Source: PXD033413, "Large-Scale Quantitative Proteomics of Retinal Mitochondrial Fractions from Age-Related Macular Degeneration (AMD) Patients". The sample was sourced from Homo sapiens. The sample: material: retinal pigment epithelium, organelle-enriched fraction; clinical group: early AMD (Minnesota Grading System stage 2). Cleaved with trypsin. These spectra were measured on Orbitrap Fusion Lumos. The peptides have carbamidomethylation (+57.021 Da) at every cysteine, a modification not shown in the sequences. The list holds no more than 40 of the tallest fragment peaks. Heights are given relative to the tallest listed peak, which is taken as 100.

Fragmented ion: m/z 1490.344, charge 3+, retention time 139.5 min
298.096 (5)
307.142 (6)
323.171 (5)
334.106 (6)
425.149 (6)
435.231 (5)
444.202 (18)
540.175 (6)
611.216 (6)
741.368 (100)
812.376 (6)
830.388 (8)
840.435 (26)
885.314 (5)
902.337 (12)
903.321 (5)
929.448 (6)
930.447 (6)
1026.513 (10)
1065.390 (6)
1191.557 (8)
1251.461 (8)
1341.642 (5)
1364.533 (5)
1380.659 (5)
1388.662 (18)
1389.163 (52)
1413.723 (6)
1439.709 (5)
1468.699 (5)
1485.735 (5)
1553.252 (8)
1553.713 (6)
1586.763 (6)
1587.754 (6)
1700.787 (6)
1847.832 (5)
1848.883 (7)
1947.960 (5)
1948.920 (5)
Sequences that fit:
1) NYM(ox)DAQYYGEIGIGTPPQCFTVVFDTGSSN(deam)LWVPSIHCK - 0.85
2) NYM(ox)DAQYYGEIGIGTPPQCFTVVFDTGSSNLWVPSIHCK with an M+1 precursor - 0.10
Mods: oxidation on M3 and deamidation on N30
Cleavages seen: 19 of 38
Species: Homo sapiens
Neutral mass: 4468.010 Da
Order not shown by the fragments: N1-M3, Q6-Y7, G9-E10, G12-G14, P16-V22, F24-D25, G27-S28, S29-L31, P34-I36, C38-K39
Identified fragments (best match): y(2) = 307.142 | y(3) = 444.202 | y(6) = 741.368 | y(7) = 840.435 | y(8) = 1026.513 | y(11) = 1341.642 | y(13) = 1485.735 | y(14) = 1586.763 | y(16) = 1848.883 | y(17) = 1947.960 | y(24)^2 = 1389.163 | y(25)^2 = 1439.709 | y(28)^2 = 1553.252 | b(3) = 425.149 | b(4) = 540.175 | b(5) = 611.216 | b(7) = 902.337 | b(8) = 1065.390 | b(10) = 1251.461 | b(11) = 1364.533 | y(13)-NH3 = 1468.699 | y(24)-NH3^2 = 1380.659 | b(7)-NH3 = 885.314 | int(HC) = 298.096 | int(PPQ) = 323.171 | int(M(ox)DA) = 334.106 | int(PSIH) = 435.231 | y(14) M+1 = 1587.754